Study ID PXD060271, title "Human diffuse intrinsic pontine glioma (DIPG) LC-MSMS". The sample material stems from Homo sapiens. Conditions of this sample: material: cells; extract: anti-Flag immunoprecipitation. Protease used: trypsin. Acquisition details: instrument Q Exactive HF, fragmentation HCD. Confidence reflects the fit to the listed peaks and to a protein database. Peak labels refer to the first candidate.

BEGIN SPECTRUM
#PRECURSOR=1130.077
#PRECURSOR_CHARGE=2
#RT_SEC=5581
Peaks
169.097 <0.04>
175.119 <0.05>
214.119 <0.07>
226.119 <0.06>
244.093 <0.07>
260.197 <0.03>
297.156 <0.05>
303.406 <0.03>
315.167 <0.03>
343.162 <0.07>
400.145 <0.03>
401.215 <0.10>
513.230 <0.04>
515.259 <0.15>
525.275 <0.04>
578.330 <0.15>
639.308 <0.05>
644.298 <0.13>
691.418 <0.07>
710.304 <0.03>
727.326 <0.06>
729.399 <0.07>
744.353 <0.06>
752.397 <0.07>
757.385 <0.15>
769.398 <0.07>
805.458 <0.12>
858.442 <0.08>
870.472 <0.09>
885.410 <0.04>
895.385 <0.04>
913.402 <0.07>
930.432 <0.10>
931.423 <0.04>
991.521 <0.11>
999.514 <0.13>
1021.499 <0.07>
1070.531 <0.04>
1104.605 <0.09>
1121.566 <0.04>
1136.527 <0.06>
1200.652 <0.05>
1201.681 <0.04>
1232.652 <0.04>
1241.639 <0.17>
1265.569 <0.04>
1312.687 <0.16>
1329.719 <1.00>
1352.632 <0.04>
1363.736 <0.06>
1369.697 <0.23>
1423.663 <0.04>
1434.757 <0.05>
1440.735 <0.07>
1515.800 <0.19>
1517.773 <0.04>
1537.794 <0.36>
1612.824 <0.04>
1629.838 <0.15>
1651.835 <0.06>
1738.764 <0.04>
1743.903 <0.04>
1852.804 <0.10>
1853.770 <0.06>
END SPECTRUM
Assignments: {"y2 +IK": 260.197, "y5 +GNF": 578.330, "y6 +I": 691.418, "y7 +N": 805.458, "y8 +E[Carbamidomethyl]": 991.521, "y9 +L": 1104.605, "y11 +PQ": 1329.719, "y12 +W": 1515.800, "y13 +N": 1629.838, "b2 +VN": 214.119, "b3 +E": 343.162, "b7": 744.353, "b8 +W": 930.432, "y11-NH3": 1312.687, "y13-NH3": 1612.824, "b7-NH3": 727.326, "b8-NH3": 913.402, "a3": 315.167, "p-NH3++": 1121.566, "internal-PQ": 226.119, "internal-NE": 244.093, "internal-PQLE[Carbamidomethyl]N": 639.308, "internal-PQLE[Carbamidomethyl]NI": 752.397}
ID: VNESSLNWPQLE[Carbamidomethyl]NIGNFIK
Confidence: 90%
PTMs: carbamidomethylation on E12; Backbone bonds with an ion: 11 of 18; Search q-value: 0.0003; Observed mass: 2258.139 Da; Order not shown by the fragments: V1-N2, S4-L6, P9-Q10, G15-F17, I18-K19